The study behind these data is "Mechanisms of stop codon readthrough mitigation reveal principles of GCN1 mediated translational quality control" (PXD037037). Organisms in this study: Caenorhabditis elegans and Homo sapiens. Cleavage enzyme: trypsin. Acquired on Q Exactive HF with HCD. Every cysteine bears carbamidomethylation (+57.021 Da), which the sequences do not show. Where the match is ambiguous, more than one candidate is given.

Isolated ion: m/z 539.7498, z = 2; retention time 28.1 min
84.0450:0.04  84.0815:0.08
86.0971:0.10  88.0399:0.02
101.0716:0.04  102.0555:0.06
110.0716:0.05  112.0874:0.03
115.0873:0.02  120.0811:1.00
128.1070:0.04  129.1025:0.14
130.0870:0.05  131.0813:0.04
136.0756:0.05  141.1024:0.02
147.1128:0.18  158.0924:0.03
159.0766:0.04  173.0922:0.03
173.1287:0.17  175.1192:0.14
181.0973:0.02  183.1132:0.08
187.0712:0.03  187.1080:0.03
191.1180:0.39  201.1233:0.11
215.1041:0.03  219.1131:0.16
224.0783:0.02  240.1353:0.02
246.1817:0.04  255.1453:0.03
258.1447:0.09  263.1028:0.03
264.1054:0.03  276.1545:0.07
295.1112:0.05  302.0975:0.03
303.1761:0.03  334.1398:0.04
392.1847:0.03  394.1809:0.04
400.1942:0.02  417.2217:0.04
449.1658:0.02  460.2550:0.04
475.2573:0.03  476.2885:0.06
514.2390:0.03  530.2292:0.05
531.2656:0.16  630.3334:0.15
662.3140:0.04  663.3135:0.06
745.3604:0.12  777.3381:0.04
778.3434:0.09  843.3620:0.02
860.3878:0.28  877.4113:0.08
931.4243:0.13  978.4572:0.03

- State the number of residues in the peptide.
  Residue count: 9.

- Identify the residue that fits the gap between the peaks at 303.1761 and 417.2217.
  The peaks are 114.0456 apart, matching asparagine (N) with residue mass 114.0429.

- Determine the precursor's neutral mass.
  1077.485 Da, which is the difference m/z − 1.00728 multiplied by 2.

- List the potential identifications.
  - FADDVNNQR [very strong, 99%]

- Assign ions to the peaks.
  84.05 immonium Q-NH3 | 88.04 immonium D | 101.07 immonium Q | 112.09 immonium R-NH3 | 120.08 immonium F | 158.09 y1-NH3+ | 159.08 AD-CO internal | 175.12 y1+ | 187.07 AD internal | 187.11 DV-CO internal | 191.12 a2+ | 215.10 DV internal | 219.11 b2+ | 302.10 ADD internal | 303.18 y2+ | 334.14 b3+ | 400.19 y3-NH3+ | 417.22 y3+ | 449.17 b4+ | 514.24 y4-NH3+ | 530.23 b5-H2O+ | 531.27 y4+ | 630.33 y5+ | 745.36 y6+ | 843.36 y7-NH3+ | 860.39 y7+ | 931.42 y8+

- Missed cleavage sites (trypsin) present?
  Missed sites: 0.

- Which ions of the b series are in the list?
  b2, b3 and b4.